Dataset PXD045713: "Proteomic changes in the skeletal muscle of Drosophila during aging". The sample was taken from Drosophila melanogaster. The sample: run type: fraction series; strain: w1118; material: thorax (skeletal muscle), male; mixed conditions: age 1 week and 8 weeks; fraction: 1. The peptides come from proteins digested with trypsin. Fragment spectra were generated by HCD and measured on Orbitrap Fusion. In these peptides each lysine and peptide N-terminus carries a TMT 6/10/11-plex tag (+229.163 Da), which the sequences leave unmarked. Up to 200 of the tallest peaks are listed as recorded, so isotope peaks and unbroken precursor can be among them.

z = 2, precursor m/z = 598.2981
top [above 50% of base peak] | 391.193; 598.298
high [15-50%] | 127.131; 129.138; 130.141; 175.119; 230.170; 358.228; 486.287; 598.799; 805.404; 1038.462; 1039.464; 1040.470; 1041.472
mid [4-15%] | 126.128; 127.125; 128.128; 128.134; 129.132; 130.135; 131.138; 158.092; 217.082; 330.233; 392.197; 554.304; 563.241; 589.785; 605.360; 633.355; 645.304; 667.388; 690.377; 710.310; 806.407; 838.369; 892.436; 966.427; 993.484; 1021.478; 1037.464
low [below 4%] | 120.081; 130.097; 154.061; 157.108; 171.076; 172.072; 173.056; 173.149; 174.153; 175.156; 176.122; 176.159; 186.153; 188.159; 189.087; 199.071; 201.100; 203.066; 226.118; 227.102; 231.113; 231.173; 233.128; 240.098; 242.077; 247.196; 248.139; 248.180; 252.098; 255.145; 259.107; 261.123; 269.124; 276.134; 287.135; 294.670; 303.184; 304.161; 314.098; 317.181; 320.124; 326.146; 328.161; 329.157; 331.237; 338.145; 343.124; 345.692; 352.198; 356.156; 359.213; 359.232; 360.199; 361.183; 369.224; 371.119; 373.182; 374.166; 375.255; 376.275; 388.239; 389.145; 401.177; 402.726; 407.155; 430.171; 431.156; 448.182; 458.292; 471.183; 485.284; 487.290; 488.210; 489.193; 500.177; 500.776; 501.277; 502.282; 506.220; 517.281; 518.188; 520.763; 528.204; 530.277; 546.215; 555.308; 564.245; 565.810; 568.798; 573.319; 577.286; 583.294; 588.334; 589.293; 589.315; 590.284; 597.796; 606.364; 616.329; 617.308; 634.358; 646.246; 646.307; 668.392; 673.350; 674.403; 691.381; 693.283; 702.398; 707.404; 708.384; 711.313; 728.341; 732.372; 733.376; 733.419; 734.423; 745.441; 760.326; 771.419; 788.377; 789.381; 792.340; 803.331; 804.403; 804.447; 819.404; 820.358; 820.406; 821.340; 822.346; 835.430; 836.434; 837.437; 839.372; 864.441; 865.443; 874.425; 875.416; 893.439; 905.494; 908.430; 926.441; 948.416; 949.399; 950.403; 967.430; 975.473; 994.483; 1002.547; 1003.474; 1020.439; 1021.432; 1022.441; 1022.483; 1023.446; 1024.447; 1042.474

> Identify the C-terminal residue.
It is arginine (R).

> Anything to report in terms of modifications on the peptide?
Nope.

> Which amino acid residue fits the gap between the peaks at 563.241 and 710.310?
Observed difference: 147.069. Matching residue: phenylalanine (F). Residue mass: 147.068.

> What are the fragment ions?
120.081 = Imm-F, 126.128 = tag reporter, 127.125 = tag reporter, 127.131 = tag reporter, 128.128 = tag reporter, 128.134 = tag reporter, 129.132 = tag reporter, 129.138 = tag reporter, 130.135 = tag reporter, 130.141 = tag reporter, 131.138 = tag reporter, 157.108 = y1-H2O, 158.092 = y1-NH3, 173.056 = internal GD, 175.119 = y1, 176.122 = y1 isotope, 189.087 = internal SE-CO, 199.071 = internal SE-H2O, 203.066 = internal DS, 217.082 = internal SE, 230.170 = whole tag, 231.173 = whole tag isotope, 248.139 = internal QF-CO, 276.134 = internal QF, 287.135 = y2-NH3, 304.161 = y2, 320.124 = internal FGD, 330.233 = a1, 331.237 = a1 isotope, 358.228 = b1, 359.232 = b1 isotope, 373.182 = y3-H2O, 374.166 = y3-NH3, 391.193 = y3, 392.197 = y3 isotope, 407.155 = internal FGDS, 448.182 = internal QFGD, 458.292 = a2, 486.287 = b2, 487.290 = b2 isotope, 488.210 = y4-H2O, 489.193 = y4-NH3, 506.220 = y4, 546.215 = y5-NH3, 563.241 = y5, 564.245 = y5 isotope, 589.293 = p-H2O++, 589.785 = p-NH3++, 590.284 = p-NH3++ isotope, 598.298 = p++, 598.799 = p++ isotope, 605.360 = a3, 606.364 = a3 isotope, 616.329 = b3-NH3, 633.355 = b3, 634.358 = b3 isotope, 673.350 = b4-NH3, 690.377 = b4, 691.381 = b4 isotope, 693.283 = y6-NH3, 710.310 = y6, 711.313 = y6 isotope, 788.377 = b5-NH3, 789.381 = b5-NH3 isotope, 805.404 = b5, 806.407 = b5 isotope, 820.358 = y7-H2O, 821.340 = y7-NH3, 822.346 = y7-NH3 isotope, 838.369 = y7, 839.372 = y7 isotope, 864.441 = a6, 865.443 = a6 isotope, 874.425 = b6-H2O, 875.416 = b6-NH3, 892.436 = b6, 893.439 = b6 isotope, 993.484 = a7, 994.483 = a7 isotope, 1003.474 = b7-H2O, 1021.478 = b7, 1022.483 = b7 isotope

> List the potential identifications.
QQFGDSER
Match confidence: very strong, 99%

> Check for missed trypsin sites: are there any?
None present.

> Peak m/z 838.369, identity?
m/z 838.369: y7, the last 7 residues (QFGDSER), charge 1+.

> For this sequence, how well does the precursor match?
-1.3 ppm, based on a calculated m/z of 598.2989.